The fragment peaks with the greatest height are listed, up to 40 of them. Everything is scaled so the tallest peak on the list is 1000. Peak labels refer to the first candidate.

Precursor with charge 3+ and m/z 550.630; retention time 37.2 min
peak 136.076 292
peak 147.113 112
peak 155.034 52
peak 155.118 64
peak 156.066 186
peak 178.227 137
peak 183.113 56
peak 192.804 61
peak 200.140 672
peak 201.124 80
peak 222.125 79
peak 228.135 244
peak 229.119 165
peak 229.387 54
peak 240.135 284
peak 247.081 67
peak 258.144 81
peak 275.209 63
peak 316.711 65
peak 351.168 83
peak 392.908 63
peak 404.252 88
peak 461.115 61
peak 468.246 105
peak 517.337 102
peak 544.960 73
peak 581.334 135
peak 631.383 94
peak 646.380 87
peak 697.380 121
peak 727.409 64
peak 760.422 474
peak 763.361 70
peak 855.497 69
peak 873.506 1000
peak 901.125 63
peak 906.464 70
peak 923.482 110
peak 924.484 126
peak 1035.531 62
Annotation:
  147.113 y1
  404.252 y3
  517.337 y4
  646.380 y5
  760.422 y6
  923.482 y7
  258.144 b2
  906.464 y7-NH3
  240.135 b2-H2O
  468.246 b4-H2O
  581.334 b5-H2O
  544.960 precursor-NH3+++
  136.076 imm(Y)
  924.484 y7 M+1
Candidate: EKVEIQYNEIKEK
Match confidence: secure
Competing matches: n/a
Modified residues: none
Intensity explained: 36%
Backbone bonds with an ion: 7 of 12
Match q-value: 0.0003
Protein: Dynein heavy chain, putative (PBANKA_0507300, A0A509AIQ6)
Residues: 1320-1332
Order not fixed by the main ion series: E1-K2, V3-Q6, K11-E12

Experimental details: The sample is from Plasmodium berghei ANKA. Proteins separated by SDS-PAGE, 180-220 kDa band excised, in-gel trypsin digestion, TiO2 then Fe-NTA phosphopeptide enrichment; nanoLC C18 90 min gradient, Orbitrap Fusion Lumos DDA with HCD. Sample details: strain: ANKA. Digestion protease: trypsin. Acquisition was done on Orbitrap Fusion Lumos.